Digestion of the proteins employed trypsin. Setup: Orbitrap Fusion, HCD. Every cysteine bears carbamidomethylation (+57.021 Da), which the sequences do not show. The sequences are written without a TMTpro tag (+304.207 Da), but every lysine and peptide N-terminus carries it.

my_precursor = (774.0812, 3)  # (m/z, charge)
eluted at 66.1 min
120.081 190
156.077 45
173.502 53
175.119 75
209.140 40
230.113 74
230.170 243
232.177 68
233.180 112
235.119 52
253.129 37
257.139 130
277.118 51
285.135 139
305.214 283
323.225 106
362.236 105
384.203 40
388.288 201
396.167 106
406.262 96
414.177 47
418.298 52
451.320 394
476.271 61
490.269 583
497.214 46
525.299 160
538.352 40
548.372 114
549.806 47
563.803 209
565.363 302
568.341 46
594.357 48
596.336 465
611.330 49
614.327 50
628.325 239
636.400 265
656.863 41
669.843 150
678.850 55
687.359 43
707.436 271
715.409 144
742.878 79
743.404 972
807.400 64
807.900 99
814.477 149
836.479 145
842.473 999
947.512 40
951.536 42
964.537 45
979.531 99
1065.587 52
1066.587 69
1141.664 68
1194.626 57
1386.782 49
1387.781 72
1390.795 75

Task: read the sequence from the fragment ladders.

The neutral mass of the precursor (m/z 774.0812, 3+) is 2319.222 Da.

y ions: C-terminus first, starting mass water plus a proton (19.018):
y1 451.320: +432.302 = K(+304.21)
y2 565.363: +114.043 = N
y3 636.400: +71.037 = A
y4 707.436: +71.036 = A
y5 836.479: +129.043 = E
y6 964.537: +128.058 = Q
y7 1065.587: +101.050 = T
y8 1194.626: +129.039 = E
From the final y ion to the full peptide (MH+): 1125.60 = a gap (residues unknown)

b-ion series, N-terminus onward, starting at 1.007 (a proton):
b1 362.236: +361.229 = G with the terminal +304.21
b2 525.299: +163.063 = Y
b3 596.336: +71.037 = A
b4 743.404: +147.068 = F
b5 842.473: +99.069 = V
b6 979.531: +137.058 = H

b 979.531 plus y 1194.626 differs from the neutral mass plus two protons by 147.08 = F

The peptide that matches is GYAFVHFETQEAANK, with a calculated mass of 2319.214 Da.

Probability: 99%
Peak annotations: y1 (451.320), y2 (565.363), y3 (636.400), y4 (707.436), y5 (836.479), y6 (964.537), y7 (1065.587), y8 (1194.626), b1 (362.236), b2 (525.299), b3 (596.336), b4 (743.404), b5 (842.473), b6 (979.531), b6(2+) (490.269), b7(2+) (563.803), b8(2+) (628.325), b9(2+) (678.850), b10(2+) (742.878), b11(2+) (807.400), y6-17 (947.512), b9-18(2+) (669.843), a3 (568.341), a4 (715.409), a5 (814.477), a6 (951.536), int. TQ (230.113), int. HF-28 (257.139), int. FE (277.118), int. HF (285.135), int. FVH (384.203), int. HFE-18 (396.167), int. HFE (414.177), Imm-F (120.081), intact tag (305.214), b11(2+) 13C (807.900), y7 13C (1066.587)